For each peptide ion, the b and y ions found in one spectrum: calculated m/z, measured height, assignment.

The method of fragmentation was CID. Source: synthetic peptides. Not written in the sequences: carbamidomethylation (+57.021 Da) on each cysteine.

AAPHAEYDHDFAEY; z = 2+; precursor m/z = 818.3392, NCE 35
377.19 / 18 <b4>;
448.23 / 36 <b5>;
554.23 / 91 <b10 2+>;
577.27 / 36 <b6>;
627.76 / 218 <b11 2+>;
663.28 / 436 <b12 2+>;
727.80 / 981 <b13 2+>;
740.34 / 36 <b7>;
747.30 / 999 <y12 2+>;
781.32 / 54 <y6>;
782.82 / 36 <y13 2+>;
855.36 / 54 <b8>;
896.34 / 18 <y7>;
992.42 / 54 <b9>;
1059.41 / 54 <y8>;
1107.45 / 73 <b10>;
1188.45 / 36 <y9>;
1254.52 / 73 <b11>;
1259.49 / 73 <y10>;
1325.55 / 109 <b12>;
1396.54 / 36 <y11>

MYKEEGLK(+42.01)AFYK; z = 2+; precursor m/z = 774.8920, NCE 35
295.11 / 30 <b2>;
310.18 / 120 <y2>;
423.21 / 80 <b3>;
457.24 / 130 <y3>;
511.25 / 20 <b8 2+>;
528.28 / 290 <y4>;
546.77 / 20 <b9 2+>;
552.25 / 320 <b4>;
620.31 / 40 <b10 2+>;
627.84 / 999 <y10 2+>;
681.29 / 280 <b5>;
698.39 / 320 <y5>;
701.84 / 40 <b11 2+>;
709.37 / 280 <y11 2+>;
738.31 / 70 <b6>;
811.47 / 120 <y6>;
851.40 / 190 <b7>;
868.49 / 639 <y7>;
997.54 / 729 <y8>;
1021.50 / 160 <b8>;
1092.54 / 200 <b9>;
1126.58 / 969 <y9>;
1239.61 / 210 <b10>;
1254.67 / 190 <y10>;
1402.67 / 150 <b11>;
1417.74 / 60 <y11>

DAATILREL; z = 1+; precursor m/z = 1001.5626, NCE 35
417.25 / 20 <y3>;
472.24 / 20 <b5>;
530.33 / 10 <y4>;
585.32 / 10 <b6>;
643.41 / 20 <y5>;
741.43 / 100 <b7>;
744.46 / 20 <y6>;
815.50 / 20 <y7>;
870.47 / 120 <b8>;
886.54 / 999 <y8>

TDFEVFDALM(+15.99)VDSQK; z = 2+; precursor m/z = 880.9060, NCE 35
362.20 / 200 <y3>;
364.15 / 40 <b3>;
418.71 / 10 <y7 2+>;
477.23 / 280 <y4>;
493.19 / 120 <b4>;
511.74 / 10 <y9 2+>;
576.30 / 260 <y5>;
585.28 / 10 <y10 2+>;
592.26 / 270 <b5>;
634.81 / 20 <y11 2+>;
699.33 / 20 <y12 2+>;
723.33 / 490 <y6>;
739.33 / 170 <b6>;
772.87 / 110 <y13 2+>;
830.38 / 30 <y14 2+>;
836.42 / 490 <y7>;
854.36 / 170 <b7>;
907.46 / 320 <y8>;
925.39 / 170 <b8>;
1022.48 / 519 <y9>;
1038.48 / 300 <b9>;
1169.55 / 999 <y10>;
1185.51 / 180 <b10>;
1268.62 / 240 <y11>;
1284.58 / 300 <b11>;
1397.66 / 70 <y12>;
1399.61 / 260 <b12>;
1486.64 / 50 <b13>;
1544.73 / 10 <y13>;
1614.70 / 70 <b14>

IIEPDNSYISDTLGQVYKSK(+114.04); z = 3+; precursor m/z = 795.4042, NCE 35
227.18 / 130 <b2>;
261.16 / 60 <y1>;
348.19 / 240 <y2>;
356.22 / 500 <b3>;
369.71 / 20 <y5 2+>;
433.74 / 30 <y6 2+>;
462.25 / 70 <y7 2+>;
476.28 / 240 <y3>;
518.79 / 30 <y8 2+>;
568.30 / 20 <b5>;
569.32 / 40 <y9 2+>;
626.83 / 30 <y10 2+>;
639.35 / 999 <y4>;
670.35 / 210 <y11 2+>;
682.34 / 70 <b6>;
726.89 / 200 <y12 2+>;
738.41 / 330 <y5>;
769.37 / 80 <b7>;
808.42 / 350 <y13 2+>;
851.94 / 260 <y14 2+>;
866.47 / 110 <y6>;
908.96 / 140 <y15 2+>;
923.49 / 400 <y7>;
932.44 / 100 <b8>;
966.47 / 110 <y16 2+>;
1019.01 / 20 <b18 2+>;
1036.58 / 50 <y8>;
1045.52 / 170 <b9>;
1062.53 / 160 <b19 2+>;
1132.55 / 20 <b10>;
1136.06 / 310 <y19 2+>;
1137.63 / 170 <y9>;
1247.58 / 30 <b11>;
1339.69 / 50 <y11>;
1348.63 / 60 <b12>;
1452.77 / 20 <y12>;
1461.71 / 30 <b13>;
1518.73 / 10 <b14>;
1646.79 / 10 <b15>

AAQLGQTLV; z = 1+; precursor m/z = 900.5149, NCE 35
384.22 / 10 <b4>;
441.25 / 30 <b5>;
460.28 / 10 <y4>;
517.30 / 20 <y5>;
569.30 / 100 <b6>;
630.38 / 50 <y6>;
670.35 / 220 <b7>;
758.44 / 110 <y7>;
783.44 / 999 <b8>;
829.48 / 30 <y8>

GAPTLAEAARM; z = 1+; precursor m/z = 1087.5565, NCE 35
377.20 / 31 <y3>;
440.25 / 31 <b5>;
448.23 / 437 <y4>;
511.29 / 94 <b6>;
577.28 / 62 <y5>;
640.33 / 94 <b7>;
648.31 / 94 <y6>;
711.37 / 156 <b8>;
761.40 / 125 <y7>;
782.40 / 156 <b9>;
862.45 / 31 <y8>;
938.51 / 999 <b10>;
959.50 / 219 <y9>;
1030.54 / 62 <y10>

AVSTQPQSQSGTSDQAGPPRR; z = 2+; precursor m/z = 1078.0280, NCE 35
487.25 / 20 <b5>;
525.33 / 40 <y4>;
571.29 / 10 <y11 2+>;
582.35 / 30 <y5>;
653.38 / 20 <y6>;
712.36 / 20 <b7>;
722.35 / 70 <y14 2+>;
781.44 / 999 <y7>;
799.39 / 10 <b8>;
834.91 / 200 <y16 2+>;
896.47 / 10 <y8>;
898.94 / 20 <y17 2+>;
927.45 / 40 <b9>;
949.46 / 60 <y18 2+>;
983.50 / 30 <y9>;
992.98 / 50 <y19 2+>;
1014.49 / 100 <b10>;
1042.51 / 50 <y20 2+>;
1141.57 / 40 <y11>;
1172.55 / 20 <b12>;
1228.60 / 50 <y12>;
1356.66 / 90 <y13>;
1374.61 / 240 <b14>;
1443.69 / 30 <y14>;
1980.94 / 70 <b20>

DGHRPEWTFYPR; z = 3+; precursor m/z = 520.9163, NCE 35
175.12 / 42 <y1>;
218.12 / 14 <y3 2+>;
233.61 / 28 <b4 2+>;
272.17 / 211 <y2>;
282.14 / 14 <b5 2+>;
291.66 / 42 <y4 2+>;
310.11 / 84 <b3>;
342.18 / 56 <y5 2+>;
346.66 / 169 <b6 2+>;
435.24 / 633 <y3>;
439.70 / 436 <b7 2+>;
466.22 / 211 <b4>;
490.22 / 338 <b8 2+>;
499.74 / 42 <y7 2+>;
548.27 / 141 <y8 2+>;
563.27 / 113 <b5>;
582.30 / 999 <y4>;
626.32 / 816 <y9 2+>;
645.29 / 99 <b10 2+>;
683.35 / 535 <y5>;
692.31 / 183 <b6>;
693.81 / 84 <b11 2+>;
694.85 / 310 <y10 2+>;
723.36 / 42 <y11 2+>;
869.43 / 141 <y6>;
878.39 / 113 <b7>;
979.44 / 28 <b8>;
998.47 / 28 <y7>;
1095.53 / 28 <y8>

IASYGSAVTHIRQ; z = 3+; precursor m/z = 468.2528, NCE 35
185.13 / 70 <b2>;
456.26 / 40 <y8 2+>;
484.77 / 80 <y9 2+>;
566.30 / 90 <y10 2+>;
609.81 / 999 <y11 2+>;
645.33 / 160 <y12 2+>

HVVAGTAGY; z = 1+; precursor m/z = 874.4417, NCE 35
310.14 / 20 <y3>;
336.20 / 160 <b3>;
407.24 / 220 <b4>;
411.19 / 30 <y4>;
464.26 / 150 <b5>;
468.21 / 50 <y5>;
539.25 / 120 <y6>;
565.31 / 330 <b6>;
636.35 / 999 <b7>;
638.31 / 500 <y7>;
693.37 / 549 <b8>;
737.38 / 50 <y8>

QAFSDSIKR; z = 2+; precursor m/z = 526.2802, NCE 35
175.12 / 333 <y1>;
200.10 / 222 <b2>;
303.21 / 222 <y2>;
347.17 / 222 <b3>;
353.20 / 111 <y6 2+>;
426.73 / 444 <y7 2+>;
462.25 / 333 <y8 2+>;
503.33 / 999 <y4>;
549.23 / 111 <b5>;
618.36 / 333 <y5>;
705.39 / 666 <y6>;
852.46 / 999 <y7>;
877.44 / 111 <b8>;
923.49 / 222 <y8>

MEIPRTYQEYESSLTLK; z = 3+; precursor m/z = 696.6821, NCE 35
261.09 / 150 <b2>;
361.24 / 20 <y3>;
374.17 / 80 <b3>;
470.75 / 30 <y8 2+>;
471.23 / 20 <b4>;
474.33 / 10 <y4>;
510.25 / 20 <b8 2+>;
561.36 / 40 <y5>;
574.77 / 80 <b9 2+>;
599.30 / 40 <y10 2+>;
648.39 / 130 <y6>;
656.31 / 90 <b10 2+>;
680.84 / 110 <y11 2+>;
720.83 / 30 <b11 2+>;
731.36 / 10 <y12 2+>;
764.34 / 30 <b12 2+>;
777.44 / 130 <y7>;
807.86 / 10 <b13 2+>;
809.41 / 20 <y13 2+>;
857.94 / 999 <y14 2+>;
864.40 / 10 <b14 2+>;
891.44 / 20 <b7>;
914.48 / 579 <y15 2+>;
940.50 / 100 <y8>;
971.47 / 20 <b16 2+>;
979.00 / 220 <y16 2+>;
1019.50 / 20 <b8>;
1069.54 / 50 <y9>;
1148.54 / 30 <b9>